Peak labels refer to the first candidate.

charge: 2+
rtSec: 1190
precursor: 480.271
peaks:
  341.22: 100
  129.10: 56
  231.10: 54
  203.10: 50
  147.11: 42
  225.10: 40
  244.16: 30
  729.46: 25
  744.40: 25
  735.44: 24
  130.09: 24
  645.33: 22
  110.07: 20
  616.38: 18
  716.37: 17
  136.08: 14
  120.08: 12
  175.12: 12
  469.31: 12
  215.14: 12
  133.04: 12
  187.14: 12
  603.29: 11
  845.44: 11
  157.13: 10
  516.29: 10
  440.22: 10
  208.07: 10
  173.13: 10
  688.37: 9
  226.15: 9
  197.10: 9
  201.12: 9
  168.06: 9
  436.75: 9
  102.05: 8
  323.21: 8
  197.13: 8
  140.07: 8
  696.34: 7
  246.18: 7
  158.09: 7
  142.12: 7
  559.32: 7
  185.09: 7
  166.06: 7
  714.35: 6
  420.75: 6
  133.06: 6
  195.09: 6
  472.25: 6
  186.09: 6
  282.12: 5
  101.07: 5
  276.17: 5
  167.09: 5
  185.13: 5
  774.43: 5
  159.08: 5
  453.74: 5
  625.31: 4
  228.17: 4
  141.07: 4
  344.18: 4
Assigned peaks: {"147.11": "y1", "246.18": "y2", "735.44": "y7", "436.75": "y8^2", "225.10": "b2", "282.12": "b3", "714.35": "b7", "129.10": "y1-H2O", "130.09": "y1-NH3", "228.17": "y2-H2O", "201.12": "y4-NH3^2", "625.31": "b6-H2O", "696.34": "b7-H2O", "197.10": "a2", "110.07": "immonium H", "120.08": "immonium F"}
Rank 1: SHGFLTAVK (0.99)
Calculated mass: 958.5236 Da | Intensity explained: 30% | Bond coverage: 5 of 8 | Precursor neutral mass: 958.527 Da | Peptide ends: one end was not made by the enzyme

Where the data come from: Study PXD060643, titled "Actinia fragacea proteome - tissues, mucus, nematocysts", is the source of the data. The sample was prepared from Actinia fragacea. Sample details: extract: SDT buffer protein extract, trypsin digest. Peptides were generated by digestion with trypsin. What were the spectra measured on? Q Exactive HF.